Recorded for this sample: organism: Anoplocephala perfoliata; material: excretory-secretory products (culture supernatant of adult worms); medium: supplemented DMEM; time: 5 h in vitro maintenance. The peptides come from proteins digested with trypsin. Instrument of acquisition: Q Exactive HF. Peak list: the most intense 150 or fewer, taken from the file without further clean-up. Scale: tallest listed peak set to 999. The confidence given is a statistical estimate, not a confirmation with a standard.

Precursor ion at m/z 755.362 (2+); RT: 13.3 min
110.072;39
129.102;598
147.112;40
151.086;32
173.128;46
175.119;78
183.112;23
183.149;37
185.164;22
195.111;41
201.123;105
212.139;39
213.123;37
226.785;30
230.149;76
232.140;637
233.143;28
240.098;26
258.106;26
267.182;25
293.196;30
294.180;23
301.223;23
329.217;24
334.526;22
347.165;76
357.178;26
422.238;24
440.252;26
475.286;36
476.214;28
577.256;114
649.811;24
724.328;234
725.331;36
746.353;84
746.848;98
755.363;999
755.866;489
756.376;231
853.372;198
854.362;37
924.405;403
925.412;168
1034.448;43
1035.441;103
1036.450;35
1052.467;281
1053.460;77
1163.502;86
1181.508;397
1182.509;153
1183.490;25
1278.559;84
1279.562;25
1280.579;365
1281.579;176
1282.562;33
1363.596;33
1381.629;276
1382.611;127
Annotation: 175.119 = y1; 232.140 = y2; 347.165 = y3; 476.214 = y4; 577.256 = y5; 724.328 = y6; 853.372 = y7; 924.405 = y8; 1052.467 = y9; 1181.508 = y10; 1280.579 = y11; 1381.629 = y12; 230.149 = b2; 329.217 = b3; 1034.448 = y9-H2O; 1035.441 = y9-NH3; 1163.502 = y10-H2O; 1363.596 = y12-H2O; 212.139 = b2-H2O; 213.123 = b2-NH3; 440.252 = b4-H2O; 301.223 = a3; 746.353 = prec-H2O^2; 746.848 = prec-NH3^2; 755.363 = prec^2; 173.128 = int TV-CO; 183.112 = int TV-H2O; 201.123 = int TV; 357.178 = int VEQ; 233.143 = y2 13C; 725.331 = y6 13C; 755.866 = prec^2 13C; 925.412 = y8 13C; 1036.450 = y9-NH3 13C; 1182.509 = y10 13C; 1281.579 = y11 13C
Sequence: KTVEQAEFTEDGR (prob. 99%)
Elemental formula: C63H100N18O25; Share of listed intensity explained: 78%